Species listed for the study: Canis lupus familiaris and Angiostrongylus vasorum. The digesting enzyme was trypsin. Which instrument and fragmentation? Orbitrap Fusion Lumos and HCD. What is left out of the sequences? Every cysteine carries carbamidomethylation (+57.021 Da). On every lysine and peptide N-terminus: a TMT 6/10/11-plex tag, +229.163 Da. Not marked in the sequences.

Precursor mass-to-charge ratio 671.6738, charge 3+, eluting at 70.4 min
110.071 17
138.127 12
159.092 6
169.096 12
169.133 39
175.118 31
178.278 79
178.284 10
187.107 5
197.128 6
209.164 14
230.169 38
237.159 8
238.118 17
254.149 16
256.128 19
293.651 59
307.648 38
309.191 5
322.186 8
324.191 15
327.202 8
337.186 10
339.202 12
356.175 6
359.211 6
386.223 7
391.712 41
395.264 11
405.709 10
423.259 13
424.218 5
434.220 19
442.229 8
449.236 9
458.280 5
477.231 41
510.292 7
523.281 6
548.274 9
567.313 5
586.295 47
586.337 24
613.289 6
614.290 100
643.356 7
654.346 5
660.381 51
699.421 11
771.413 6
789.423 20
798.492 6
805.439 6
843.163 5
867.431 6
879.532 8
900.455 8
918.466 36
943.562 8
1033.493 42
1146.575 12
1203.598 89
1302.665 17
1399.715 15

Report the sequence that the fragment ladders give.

Since the precursor at m/z 671.6738 has charge 3+, its neutral mass is 2012.000 Da.

The y-ion series, read from the C-terminus, with a start of 19.018 (water plus a proton):
y1 175.118: +156.100 = R
y2 322.186: +147.068 = F
y 660.381: +338.195 = a gap, left open
y 789.423: +129.042 = E
y 918.466: +129.043 = E
y 1033.493: +115.027 = D
y 1146.575: +113.082 = L/I
y 1203.598: +57.023 = G
y 1302.665: +99.067 = V
y 1399.715: +97.050 = P
MH+ - last y ion: 613.29 = a gap, left open

From a start of one proton (1.007), the b ions read from the N-terminal end:
b2 477.231: +476.224 = a gap that fits C(+57.02) + S, after taking off the terminal +229.16 (order open)
b3 614.290: +137.059 = H
b 867.431: +253.141 = a gap that fits P + R (order open)

That gives [476.224 Da]HPVGLDEE[338.195 Da]FR; these steps do not settle the rest. Any L could be I.

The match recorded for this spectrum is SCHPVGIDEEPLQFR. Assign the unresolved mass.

476.224: (tmt)-SC(cam), 476.226 by calculation
338.195: PLQ, 338.195 by calculation
The peptide's calculated mass is 2011.999 Da.

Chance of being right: 99%
Annotated peaks: H immonium = 110.071 | internal PV-CO = 169.133 | y1+ = 175.118 | internal PV = 197.128 | whole tag = 230.169 | internal PVG = 254.149 | b3++ = 307.648 | y2+ = 322.186 | internal PLQ = 339.202 | b4++ = 356.175 | b5++ = 405.709 | b6++ = 434.220 | a2+ = 449.236 | b2+ = 477.231 | b8++ = 548.274 | a3+ = 586.295 | b3+ = 614.290 | y5-NH3+ = 643.356 | y5+ = 660.381 | y6-H2O+ = 771.413 | y6+ = 789.423 | b6+ = 867.431 | y7-H2O+ = 900.455 | y7+ = 918.466 | y8+ = 1033.493 | y9+ = 1146.575 | y10+ = 1203.598 | y11+ = 1302.665 | y12+ = 1399.715